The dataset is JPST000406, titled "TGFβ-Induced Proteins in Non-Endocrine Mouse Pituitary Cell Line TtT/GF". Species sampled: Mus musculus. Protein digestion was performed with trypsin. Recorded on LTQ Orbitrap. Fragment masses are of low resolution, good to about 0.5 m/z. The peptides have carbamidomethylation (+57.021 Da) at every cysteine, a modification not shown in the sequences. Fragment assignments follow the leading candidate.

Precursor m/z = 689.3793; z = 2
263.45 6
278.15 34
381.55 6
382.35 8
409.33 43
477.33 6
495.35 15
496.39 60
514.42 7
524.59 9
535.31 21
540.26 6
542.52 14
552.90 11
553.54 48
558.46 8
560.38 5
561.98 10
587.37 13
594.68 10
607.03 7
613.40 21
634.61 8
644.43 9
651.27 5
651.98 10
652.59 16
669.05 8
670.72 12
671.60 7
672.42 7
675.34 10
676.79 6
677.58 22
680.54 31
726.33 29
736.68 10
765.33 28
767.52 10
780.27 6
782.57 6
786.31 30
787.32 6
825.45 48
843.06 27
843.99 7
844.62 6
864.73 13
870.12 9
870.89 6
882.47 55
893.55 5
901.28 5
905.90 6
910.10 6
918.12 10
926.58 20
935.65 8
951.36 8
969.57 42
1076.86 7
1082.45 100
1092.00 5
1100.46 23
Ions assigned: 278.15 = y2 | 409.33 = y3 | 496.39 = y4 | 514.42 = b5 | 535.31 = y5-H2O | 553.54 = y5 | 613.40 = b6 | 652.59 = y6 | 680.54 = p-H2O++ | 726.33 = b7 | 765.33 = y7 | 825.45 = b8 | 864.73 = y8 or b9-H2O | 882.47 = b9 | 935.65 = y9 | 969.57 = b10 | 1082.45 = b11-H2O | 1100.46 = b11
Candidates:
  DLDVAVLVGSMPR[+6.0201] (confident)
Modifications: a heavy SILAC label on R13 | Chemical formula: C53[13C]6H102N16O19S | Mass error: +0.8 ppm | Explained intensity: 59% | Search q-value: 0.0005 | From protein: Malate dehydrogenase, cytoplasmic (Mdh1, P14152) | Organism: Mus musculus | Neutral mass: 1376.744 Da